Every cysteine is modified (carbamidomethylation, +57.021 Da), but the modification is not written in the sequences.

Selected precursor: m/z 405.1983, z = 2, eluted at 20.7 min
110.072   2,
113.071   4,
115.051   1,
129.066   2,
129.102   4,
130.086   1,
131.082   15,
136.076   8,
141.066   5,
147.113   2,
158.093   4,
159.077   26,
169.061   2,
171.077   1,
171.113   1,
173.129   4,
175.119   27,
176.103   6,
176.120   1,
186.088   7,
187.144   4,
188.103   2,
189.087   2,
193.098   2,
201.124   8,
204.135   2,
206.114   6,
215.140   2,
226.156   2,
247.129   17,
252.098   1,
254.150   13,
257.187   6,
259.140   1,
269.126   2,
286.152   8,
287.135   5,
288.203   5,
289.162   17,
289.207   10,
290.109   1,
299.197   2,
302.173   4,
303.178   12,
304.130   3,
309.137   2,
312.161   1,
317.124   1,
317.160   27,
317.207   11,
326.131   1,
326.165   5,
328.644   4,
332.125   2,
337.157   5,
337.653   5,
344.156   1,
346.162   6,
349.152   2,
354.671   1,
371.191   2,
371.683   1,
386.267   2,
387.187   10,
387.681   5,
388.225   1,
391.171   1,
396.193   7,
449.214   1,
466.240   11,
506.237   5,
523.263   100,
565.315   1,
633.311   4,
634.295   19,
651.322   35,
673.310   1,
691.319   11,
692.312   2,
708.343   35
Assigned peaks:
175.119  y1
303.178  y2
466.240  y3
523.263  y4
651.322  y5
326.165  y5^2+
708.343  y6
354.671  y6^2+
159.077  b2
287.135  b3
344.156  b4
158.093  y1-NH3
286.152  y2-NH3
449.214  y3-NH3
506.237  y4-NH3
634.295  y5-NH3
691.319  y6-NH3
346.162  y6-NH3^2+
141.066  b2-H2O
269.126  b3-H2O
131.082  a2
259.140  a3
396.193  p-H2O^2+
186.088  int. GQ
349.152  int. QGY
136.076  imm. Y
176.120  y1 13C
Top hit: TGQGYQR (high, 99%)
Molecular formula: C33H52N12O12; Calculated mass: 808.3828 Da; Precursor mass error: -0.9 ppm; Explained intensity: 61%; Organism: Homo sapiens

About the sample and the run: The sample is from Homo sapiens. Fragmented using HCD.